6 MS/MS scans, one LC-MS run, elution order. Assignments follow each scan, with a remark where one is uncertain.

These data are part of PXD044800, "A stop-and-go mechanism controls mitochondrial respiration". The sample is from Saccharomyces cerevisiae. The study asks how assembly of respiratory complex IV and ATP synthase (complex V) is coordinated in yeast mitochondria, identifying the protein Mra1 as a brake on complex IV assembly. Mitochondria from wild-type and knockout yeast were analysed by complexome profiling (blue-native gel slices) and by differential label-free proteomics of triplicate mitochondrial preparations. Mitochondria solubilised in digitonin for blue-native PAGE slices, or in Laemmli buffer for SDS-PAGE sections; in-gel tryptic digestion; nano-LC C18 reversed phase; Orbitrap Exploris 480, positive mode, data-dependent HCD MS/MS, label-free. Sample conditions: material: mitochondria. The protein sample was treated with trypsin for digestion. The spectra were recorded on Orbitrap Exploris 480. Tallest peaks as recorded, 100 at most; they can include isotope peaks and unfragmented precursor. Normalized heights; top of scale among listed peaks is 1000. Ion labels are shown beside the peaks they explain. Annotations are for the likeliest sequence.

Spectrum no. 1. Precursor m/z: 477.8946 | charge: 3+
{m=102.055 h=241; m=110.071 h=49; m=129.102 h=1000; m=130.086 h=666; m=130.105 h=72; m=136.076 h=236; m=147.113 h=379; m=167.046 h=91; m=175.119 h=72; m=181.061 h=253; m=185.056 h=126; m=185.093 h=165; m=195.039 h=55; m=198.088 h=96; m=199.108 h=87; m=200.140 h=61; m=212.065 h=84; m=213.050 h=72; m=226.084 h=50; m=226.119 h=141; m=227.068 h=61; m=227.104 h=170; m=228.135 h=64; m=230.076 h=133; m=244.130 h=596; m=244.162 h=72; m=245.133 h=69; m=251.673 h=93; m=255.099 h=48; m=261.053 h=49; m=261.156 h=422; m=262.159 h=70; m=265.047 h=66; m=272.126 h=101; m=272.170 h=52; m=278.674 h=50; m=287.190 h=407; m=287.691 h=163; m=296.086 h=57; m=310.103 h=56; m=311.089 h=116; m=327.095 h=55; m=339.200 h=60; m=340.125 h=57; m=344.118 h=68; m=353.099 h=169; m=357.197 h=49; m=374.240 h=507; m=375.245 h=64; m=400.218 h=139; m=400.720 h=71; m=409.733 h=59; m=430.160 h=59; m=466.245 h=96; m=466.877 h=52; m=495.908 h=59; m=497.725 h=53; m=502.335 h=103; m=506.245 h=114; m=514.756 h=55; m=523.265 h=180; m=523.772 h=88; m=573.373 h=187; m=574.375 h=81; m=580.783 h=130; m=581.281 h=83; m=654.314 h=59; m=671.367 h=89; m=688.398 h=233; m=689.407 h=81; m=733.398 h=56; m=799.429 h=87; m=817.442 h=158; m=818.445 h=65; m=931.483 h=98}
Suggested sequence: not identified
Neutral mass: 1430.662 Da

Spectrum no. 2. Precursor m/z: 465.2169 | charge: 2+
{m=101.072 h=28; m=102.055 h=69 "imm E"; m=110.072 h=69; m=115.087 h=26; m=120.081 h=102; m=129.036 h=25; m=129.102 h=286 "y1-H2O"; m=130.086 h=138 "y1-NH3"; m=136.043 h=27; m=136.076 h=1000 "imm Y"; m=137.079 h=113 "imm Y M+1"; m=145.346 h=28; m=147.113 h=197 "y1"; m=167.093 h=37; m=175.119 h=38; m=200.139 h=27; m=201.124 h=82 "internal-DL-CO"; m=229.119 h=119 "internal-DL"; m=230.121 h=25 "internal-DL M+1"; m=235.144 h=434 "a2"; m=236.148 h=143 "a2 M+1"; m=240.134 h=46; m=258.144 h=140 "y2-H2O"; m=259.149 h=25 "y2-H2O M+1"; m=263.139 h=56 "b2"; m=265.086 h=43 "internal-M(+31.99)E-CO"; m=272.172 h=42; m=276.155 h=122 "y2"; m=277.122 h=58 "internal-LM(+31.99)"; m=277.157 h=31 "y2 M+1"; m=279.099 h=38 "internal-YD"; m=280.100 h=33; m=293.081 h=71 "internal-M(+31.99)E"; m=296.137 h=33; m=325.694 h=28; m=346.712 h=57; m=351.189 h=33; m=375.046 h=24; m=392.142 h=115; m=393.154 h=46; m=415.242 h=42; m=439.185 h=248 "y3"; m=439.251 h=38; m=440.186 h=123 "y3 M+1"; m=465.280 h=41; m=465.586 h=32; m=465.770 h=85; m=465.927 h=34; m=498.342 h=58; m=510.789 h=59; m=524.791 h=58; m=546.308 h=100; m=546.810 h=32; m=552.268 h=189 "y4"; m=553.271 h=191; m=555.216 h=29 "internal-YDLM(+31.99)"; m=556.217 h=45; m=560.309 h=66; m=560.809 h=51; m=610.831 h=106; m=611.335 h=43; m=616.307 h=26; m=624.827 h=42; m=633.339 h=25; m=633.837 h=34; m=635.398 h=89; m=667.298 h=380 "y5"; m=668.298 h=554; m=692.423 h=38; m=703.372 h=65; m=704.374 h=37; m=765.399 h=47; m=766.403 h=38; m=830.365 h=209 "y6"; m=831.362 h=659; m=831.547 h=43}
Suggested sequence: VYDLM(+31.99)EK 0.90
Mods: dioxidation on M5
Theoretical neutral mass: 928.4212 Da
Precursor error: -2.1 ppm
Backbone bonds with an ion: 6 of 6
Neutral mass: 928.419 Da

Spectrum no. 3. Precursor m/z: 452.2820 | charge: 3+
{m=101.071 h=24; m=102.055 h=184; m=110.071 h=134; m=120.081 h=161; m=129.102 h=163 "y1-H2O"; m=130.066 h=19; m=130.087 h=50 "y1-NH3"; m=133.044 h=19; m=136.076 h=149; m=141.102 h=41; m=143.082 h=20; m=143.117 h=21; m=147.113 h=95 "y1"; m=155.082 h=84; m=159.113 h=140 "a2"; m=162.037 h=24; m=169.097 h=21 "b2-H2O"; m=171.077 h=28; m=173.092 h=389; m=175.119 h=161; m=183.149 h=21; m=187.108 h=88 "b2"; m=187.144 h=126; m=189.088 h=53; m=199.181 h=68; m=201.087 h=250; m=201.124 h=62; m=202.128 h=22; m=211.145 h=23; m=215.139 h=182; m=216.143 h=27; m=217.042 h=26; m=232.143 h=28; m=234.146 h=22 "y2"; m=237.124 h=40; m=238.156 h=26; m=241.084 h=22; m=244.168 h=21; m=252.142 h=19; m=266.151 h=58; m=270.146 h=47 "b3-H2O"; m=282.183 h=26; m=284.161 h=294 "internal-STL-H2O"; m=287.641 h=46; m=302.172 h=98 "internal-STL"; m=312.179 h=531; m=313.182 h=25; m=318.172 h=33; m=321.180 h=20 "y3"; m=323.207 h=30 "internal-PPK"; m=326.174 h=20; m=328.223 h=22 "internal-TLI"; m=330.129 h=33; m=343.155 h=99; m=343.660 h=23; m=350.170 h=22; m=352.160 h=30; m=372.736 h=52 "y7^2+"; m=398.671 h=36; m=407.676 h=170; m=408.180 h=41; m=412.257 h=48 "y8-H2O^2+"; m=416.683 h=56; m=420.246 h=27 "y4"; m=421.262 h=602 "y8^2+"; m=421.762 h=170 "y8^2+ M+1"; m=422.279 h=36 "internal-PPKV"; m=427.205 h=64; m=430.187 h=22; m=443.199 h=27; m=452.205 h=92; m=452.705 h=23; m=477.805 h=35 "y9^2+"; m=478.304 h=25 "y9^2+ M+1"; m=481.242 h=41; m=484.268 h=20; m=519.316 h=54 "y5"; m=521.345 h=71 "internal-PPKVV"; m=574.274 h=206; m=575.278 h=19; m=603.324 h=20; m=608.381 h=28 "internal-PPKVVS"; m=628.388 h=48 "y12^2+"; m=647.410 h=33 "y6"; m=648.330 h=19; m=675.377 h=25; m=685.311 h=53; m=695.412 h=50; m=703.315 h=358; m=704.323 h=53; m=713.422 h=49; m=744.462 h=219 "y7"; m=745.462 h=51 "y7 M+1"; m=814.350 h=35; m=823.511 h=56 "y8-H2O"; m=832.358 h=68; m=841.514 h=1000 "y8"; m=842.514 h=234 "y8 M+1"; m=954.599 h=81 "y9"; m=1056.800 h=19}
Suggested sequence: VSTLIPPKVVSSK 0.99
Mods: none
Theoretical neutral mass: 1353.8232 Da
Precursor error: +0.8 ppm
Backbone bonds with an ion: 11 of 12
Neutral mass: 1353.824 Da

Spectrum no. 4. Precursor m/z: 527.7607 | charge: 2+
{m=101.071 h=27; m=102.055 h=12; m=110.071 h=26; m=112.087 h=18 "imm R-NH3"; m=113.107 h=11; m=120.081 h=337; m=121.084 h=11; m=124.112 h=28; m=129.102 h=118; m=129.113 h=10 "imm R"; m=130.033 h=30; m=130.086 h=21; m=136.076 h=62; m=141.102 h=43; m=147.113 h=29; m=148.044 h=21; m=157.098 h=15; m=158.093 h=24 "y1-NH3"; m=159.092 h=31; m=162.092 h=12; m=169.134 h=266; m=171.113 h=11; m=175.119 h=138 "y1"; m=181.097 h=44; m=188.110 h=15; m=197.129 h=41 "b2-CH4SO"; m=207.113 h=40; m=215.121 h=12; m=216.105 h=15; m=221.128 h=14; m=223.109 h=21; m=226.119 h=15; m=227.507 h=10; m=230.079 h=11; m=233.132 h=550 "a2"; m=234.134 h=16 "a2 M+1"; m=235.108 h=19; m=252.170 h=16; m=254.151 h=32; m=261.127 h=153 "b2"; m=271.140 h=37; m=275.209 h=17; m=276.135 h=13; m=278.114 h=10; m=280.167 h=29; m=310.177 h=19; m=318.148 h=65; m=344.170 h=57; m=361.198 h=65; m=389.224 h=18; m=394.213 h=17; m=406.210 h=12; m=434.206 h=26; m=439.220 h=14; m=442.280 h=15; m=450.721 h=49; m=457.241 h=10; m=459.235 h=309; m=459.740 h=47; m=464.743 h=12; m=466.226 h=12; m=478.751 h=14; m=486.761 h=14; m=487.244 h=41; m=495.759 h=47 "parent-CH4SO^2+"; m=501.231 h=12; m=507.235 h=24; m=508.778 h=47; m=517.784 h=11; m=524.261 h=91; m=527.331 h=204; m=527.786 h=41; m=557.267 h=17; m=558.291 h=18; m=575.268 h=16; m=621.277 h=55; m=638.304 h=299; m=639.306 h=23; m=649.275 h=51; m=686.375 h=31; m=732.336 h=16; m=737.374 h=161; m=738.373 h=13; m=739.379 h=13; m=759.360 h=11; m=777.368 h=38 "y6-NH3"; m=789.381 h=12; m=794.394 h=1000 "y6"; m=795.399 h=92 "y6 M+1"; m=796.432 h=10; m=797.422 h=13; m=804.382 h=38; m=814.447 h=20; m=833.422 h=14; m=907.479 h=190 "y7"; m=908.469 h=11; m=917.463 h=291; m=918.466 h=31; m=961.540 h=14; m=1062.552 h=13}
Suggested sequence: M(+15.99)LRM(+57.02)STSR 0.30 / something else 0.70
Neutral mass: 1053.507 Da

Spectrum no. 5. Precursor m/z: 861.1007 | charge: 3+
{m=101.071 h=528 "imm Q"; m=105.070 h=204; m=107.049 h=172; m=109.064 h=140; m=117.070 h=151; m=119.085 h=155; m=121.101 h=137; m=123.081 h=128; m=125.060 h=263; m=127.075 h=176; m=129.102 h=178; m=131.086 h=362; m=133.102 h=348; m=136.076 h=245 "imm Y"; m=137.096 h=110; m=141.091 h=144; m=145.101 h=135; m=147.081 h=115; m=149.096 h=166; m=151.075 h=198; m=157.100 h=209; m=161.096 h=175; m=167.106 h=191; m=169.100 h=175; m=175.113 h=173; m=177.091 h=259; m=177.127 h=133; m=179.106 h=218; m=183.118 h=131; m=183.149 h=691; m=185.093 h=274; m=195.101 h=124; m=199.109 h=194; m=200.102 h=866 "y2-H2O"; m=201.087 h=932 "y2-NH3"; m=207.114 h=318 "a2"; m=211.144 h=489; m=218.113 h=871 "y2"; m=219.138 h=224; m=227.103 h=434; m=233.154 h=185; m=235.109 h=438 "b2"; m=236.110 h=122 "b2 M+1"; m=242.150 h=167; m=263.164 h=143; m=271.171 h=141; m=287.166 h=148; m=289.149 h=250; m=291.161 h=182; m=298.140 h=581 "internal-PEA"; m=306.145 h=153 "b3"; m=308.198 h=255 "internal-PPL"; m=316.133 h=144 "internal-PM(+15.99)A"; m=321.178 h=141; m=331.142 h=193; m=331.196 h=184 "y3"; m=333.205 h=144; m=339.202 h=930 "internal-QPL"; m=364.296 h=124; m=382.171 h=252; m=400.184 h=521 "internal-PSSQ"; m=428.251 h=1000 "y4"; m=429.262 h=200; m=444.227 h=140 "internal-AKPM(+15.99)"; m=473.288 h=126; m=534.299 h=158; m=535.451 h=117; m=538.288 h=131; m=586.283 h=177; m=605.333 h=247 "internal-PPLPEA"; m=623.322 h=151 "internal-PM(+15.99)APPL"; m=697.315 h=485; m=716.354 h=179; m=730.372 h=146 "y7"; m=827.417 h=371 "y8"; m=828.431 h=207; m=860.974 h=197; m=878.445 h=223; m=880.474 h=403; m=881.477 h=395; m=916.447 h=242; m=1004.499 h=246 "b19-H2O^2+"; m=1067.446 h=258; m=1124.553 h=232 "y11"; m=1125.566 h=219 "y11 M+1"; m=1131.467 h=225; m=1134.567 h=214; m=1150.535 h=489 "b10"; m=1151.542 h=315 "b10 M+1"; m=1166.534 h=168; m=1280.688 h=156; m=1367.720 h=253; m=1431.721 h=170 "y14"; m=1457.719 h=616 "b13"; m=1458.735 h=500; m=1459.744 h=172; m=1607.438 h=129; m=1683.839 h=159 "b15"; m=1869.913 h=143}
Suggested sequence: YAAW(+15.99)QAKPM(+15.99)APPLPEAPSSQPLQA 0.35 / something else 0.65
Neutral mass: 2580.280 Da

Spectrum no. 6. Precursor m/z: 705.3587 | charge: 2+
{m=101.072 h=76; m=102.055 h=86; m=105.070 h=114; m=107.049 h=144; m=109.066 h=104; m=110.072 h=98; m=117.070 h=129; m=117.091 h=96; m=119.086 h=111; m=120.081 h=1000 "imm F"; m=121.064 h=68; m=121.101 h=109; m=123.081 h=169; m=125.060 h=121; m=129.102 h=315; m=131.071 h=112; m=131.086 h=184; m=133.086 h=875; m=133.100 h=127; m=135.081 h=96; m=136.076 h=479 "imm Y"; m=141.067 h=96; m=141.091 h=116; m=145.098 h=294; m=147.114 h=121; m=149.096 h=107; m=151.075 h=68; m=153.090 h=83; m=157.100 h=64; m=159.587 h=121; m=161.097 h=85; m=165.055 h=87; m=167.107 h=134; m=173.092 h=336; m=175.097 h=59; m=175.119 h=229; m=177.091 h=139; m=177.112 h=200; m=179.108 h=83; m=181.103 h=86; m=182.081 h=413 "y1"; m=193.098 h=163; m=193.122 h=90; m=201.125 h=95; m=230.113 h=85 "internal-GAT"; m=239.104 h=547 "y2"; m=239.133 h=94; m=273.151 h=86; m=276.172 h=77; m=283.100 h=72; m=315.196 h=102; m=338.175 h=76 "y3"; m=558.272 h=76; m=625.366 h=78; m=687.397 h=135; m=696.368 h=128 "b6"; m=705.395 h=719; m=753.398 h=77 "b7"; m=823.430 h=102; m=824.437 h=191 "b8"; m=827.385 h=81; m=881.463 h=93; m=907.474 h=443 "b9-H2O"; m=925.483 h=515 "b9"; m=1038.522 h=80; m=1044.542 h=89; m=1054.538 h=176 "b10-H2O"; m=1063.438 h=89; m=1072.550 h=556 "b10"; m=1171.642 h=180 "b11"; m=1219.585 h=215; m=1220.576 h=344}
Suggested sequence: KVYTGFGATFVGY 0.99
Mods: none
Theoretical neutral mass: 1408.7027 Da
Precursor error: +0.1 ppm
Backbone bonds with an ion: 7 of 12
Neutral mass: 1408.703 Da